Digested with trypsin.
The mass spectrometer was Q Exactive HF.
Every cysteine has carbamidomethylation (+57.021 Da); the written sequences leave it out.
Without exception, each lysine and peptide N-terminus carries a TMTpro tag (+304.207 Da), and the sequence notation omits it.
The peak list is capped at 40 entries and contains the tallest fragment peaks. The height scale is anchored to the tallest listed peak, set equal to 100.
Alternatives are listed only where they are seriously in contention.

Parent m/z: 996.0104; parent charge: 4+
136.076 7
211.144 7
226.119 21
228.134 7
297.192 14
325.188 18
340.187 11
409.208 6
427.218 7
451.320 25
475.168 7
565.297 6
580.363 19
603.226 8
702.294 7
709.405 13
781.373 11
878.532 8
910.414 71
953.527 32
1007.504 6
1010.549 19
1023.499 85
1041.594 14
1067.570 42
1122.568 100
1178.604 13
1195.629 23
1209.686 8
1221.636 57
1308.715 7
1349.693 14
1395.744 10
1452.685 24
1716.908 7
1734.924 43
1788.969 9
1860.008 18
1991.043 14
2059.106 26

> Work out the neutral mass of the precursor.
3980.012 Da, i.e. (m/z − 1.00728) × 4.

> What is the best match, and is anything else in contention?
1. MESEELVVQTEEDVPGAVPLESIQGGPFEEK (prob. 99%)

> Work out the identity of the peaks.
211.144 internal PL, 226.119 internal PGA, 228.134 internal VQ, 325.188 internal VPGA, 340.187 internal PLE, 427.218 internal PLES, 451.320 y1, 475.168 internal ESEE, 565.297 b2, 580.363 y2, 709.405 y3, 781.373 b4, 910.414 b5, 953.527 y5, 1010.549 y6, 1023.499 b6, 1067.570 y7, 1122.568 b7, 1178.604 y8-NH3, 1195.629 y8, 1221.636 b8, 1308.715 y9, 1349.693 b9, 1395.744 y10, 1716.908 y13-H2O, 1734.924 y13, 2059.106 y17

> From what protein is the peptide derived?
protein-tyrosine-phosphatase (Ptprt, A0ABK0M3K7), residues 475 to 505.

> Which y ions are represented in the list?
y1, y2, y3, y5, y6, y7, y8, y9, y10, y13 and y17.

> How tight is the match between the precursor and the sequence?
Error +0.4 ppm vs. calculated m/z 996.0100.

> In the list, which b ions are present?
b2, b4, b5, b6, b7, b8 and b9.